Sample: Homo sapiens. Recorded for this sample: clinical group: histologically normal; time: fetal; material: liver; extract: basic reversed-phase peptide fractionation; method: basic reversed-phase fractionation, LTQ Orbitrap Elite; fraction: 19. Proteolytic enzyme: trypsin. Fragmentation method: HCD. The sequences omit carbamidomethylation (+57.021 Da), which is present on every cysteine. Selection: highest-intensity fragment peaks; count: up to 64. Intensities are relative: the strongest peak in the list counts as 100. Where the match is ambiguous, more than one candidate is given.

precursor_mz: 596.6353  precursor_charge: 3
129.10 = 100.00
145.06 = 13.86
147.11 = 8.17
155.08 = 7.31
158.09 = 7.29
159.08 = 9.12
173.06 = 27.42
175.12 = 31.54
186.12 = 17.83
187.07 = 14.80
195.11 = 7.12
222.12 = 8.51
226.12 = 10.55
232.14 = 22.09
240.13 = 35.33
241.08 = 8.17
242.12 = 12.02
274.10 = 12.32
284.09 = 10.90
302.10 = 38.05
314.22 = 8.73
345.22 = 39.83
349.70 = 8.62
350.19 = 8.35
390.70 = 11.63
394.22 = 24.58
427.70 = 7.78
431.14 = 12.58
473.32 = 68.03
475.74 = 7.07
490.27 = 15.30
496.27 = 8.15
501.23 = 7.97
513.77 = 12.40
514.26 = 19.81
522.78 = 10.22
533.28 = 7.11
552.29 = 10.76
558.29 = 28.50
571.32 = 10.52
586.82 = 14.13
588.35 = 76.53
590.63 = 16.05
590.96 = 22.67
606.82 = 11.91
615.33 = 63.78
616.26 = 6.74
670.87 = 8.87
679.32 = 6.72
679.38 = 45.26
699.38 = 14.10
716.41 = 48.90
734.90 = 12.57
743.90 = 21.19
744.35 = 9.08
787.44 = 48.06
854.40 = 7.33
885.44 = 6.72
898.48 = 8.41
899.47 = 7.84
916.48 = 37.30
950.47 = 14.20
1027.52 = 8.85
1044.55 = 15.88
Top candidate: DGEEKGKQEAQDKLGR
Reliability: 0.99
Modified residues: none
Chemical formula: C72H122N24O29
Share of listed intensity explained: 77%
Protein: Intersectin-1 (ITSN1, Q15811)
Order not shown by the fragments: none
Assignments:
129.10 = 100.00 unknown
145.06 = 13.86 a2
147.11 = 8.17 unknown
155.08 = 7.31 unknown
158.09 = 7.29 y1-NH3
159.08 = 9.12 int GE-CO
173.06 = 27.42 b2
175.12 = 31.54 y1
186.12 = 17.83 int KG
187.07 = 14.80 int GE
195.11 = 7.12 unknown
222.12 = 8.51 unknown
226.12 = 10.55 unknown
232.14 = 22.09 y2
240.13 = 35.33 unknown
241.08 = 8.17 unknown
242.12 = 12.02 unknown
274.10 = 12.32 a3
284.09 = 10.90 b3-H2O
302.10 = 38.05 b3
314.22 = 8.73 int KGK
345.22 = 39.83 y3
349.70 = 8.62 y6-H2O++
350.19 = 8.35 y6-NH3++
390.70 = 11.63 unknown
394.22 = 24.58 y7++
427.70 = 7.78 b8-H2O++
431.14 = 12.58 b4
473.32 = 68.03 y4
475.74 = 7.07 unknown
490.27 = 15.30 unknown
496.27 = 8.15 y13+++
501.23 = 7.97 b9++
513.77 = 12.40 y9-H2O++
514.26 = 19.81 y9-NH3++
522.78 = 10.22 y9++
533.28 = 7.11 unknown
552.29 = 10.76 unknown
558.29 = 28.50 y15+++
571.32 = 10.52 y5-NH3
586.82 = 14.13 y10++
588.35 = 76.53 y5
590.63 = 16.05 precursor-H2O+++
590.96 = 22.67 precursor-NH3+++
606.82 = 11.91 y11-NH3++
615.33 = 63.78 y11++
616.26 = 6.74 b6
670.87 = 8.87 y12-NH3++
679.32 = 6.72 unknown
679.38 = 45.26 y12++
699.38 = 14.10 y6-NH3
716.41 = 48.90 y6
734.90 = 12.57 y13-H2O++
743.90 = 21.19 y13++
744.35 = 9.08 b7
787.44 = 48.06 y7
854.40 = 7.33 b8-H2O
885.44 = 6.72 unknown
898.48 = 8.41 y8-H2O
899.47 = 7.84 unknown
916.48 = 37.30 y8
950.47 = 14.20 unknown
1027.52 = 8.85 y9-NH3
1044.55 = 15.88 y9